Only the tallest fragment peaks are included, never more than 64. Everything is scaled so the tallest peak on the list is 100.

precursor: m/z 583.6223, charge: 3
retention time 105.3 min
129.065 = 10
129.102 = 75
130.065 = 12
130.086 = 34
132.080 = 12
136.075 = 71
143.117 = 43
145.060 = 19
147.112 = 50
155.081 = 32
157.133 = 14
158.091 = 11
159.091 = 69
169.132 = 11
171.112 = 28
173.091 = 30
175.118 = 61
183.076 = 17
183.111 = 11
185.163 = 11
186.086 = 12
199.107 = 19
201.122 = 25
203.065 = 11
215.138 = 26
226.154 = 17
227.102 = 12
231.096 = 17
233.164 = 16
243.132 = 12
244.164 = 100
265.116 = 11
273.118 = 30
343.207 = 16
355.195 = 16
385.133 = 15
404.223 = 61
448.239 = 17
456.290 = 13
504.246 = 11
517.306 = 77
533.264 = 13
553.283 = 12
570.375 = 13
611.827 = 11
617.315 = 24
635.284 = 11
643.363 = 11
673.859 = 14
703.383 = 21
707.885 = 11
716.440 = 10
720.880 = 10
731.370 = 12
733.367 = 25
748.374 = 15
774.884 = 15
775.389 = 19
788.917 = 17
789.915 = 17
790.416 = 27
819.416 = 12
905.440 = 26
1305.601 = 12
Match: SGQVTELEDSWITQR (confidence 99%)
Mods: none; Monoisotopic mass: 1747.8377 Da; Explained intensity: 27%; Backbone bonds with an ion: 8 of 14; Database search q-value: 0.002; Source protein: N(6)-L-threonylcarbamoyladenine synthase (OSGEP, A0A671VPK1)
Assigned peaks: 145.060 = b2+, 158.091 = y1-NH3+, 159.091 = Imm-W, 175.118 = y1+, 273.118 = b3+, 404.223 = y3+, 517.306 = y4+, 703.383 = y5+, 790.416 = y6+, 905.440 = y7+

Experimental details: Origin (species): Sparus aurata. The sample: material: skin mucus; treatment: repeated net-handling. Proteins were digested with trypsin. The instrument in this experiment was Q Exactive.